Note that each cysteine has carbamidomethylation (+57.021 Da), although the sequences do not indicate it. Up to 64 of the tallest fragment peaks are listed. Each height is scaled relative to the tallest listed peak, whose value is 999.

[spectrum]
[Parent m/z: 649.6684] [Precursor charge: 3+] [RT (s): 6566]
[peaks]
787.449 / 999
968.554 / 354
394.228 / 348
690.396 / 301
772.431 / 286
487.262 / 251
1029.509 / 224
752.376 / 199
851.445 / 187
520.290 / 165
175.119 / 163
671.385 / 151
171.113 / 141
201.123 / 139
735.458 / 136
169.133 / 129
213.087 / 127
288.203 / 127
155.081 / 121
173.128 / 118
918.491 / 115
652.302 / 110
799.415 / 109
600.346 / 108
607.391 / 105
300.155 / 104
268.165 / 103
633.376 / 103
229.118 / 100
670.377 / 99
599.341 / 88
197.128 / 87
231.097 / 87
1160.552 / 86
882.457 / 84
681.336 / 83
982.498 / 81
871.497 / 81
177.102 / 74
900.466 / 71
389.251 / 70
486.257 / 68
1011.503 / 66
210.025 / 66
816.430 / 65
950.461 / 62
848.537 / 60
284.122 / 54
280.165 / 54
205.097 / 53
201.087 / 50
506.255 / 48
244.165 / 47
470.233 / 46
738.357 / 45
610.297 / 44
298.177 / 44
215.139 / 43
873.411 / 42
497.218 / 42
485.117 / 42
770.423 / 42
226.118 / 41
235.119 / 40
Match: KELDIAETEMPGLMTLR, near certain, 99%
PTMs: none
Calculated mass: 1945.9853 Da
Matched intensity: 58%
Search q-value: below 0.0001
Protein: Adenosylhomocysteinase (ahcY, Q5LLR0)
Residues: 18-34
Taxon: Ruegeria pomeroyi
Annotation: 155.081 (int PG); 171.113 (int GL); 175.119 (y1); 197.128 (int TL-H2O); 201.087 (int AE); 201.123 (int LD-CO); 213.087 (int ET-H2O); 215.139 (int TL); 229.118 (int LD); 231.097 (int ET); 235.119 (b4-NH3^2); 268.165 (int PGL); 288.203 (y2); 300.155 (int DIA); 389.251 (y3); 394.228 (y7^2); 486.257 (b4); 506.255 (b9-H2O^2); 520.290 (y4); 599.341 (b5); 633.376 (y5); 670.377 (b6); 690.396 (y6); 770.423 (y7-NH3); 787.449 (y7); 799.415 (b7); 882.457 (b8-H2O); 900.466 (b8); 918.491 (y8); 1011.503 (b9-H2O); 1029.509 (b9); 1160.552 (b10)

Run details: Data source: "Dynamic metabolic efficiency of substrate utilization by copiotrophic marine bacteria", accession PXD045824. The study covers Alteromonas macleodii and Ruegeria pomeroyi DSS-3. Sample conditions: strain: DSS-3; material: cells; medium: acetate. The protease here was trypsin. Instrument = Orbitrap Fusion.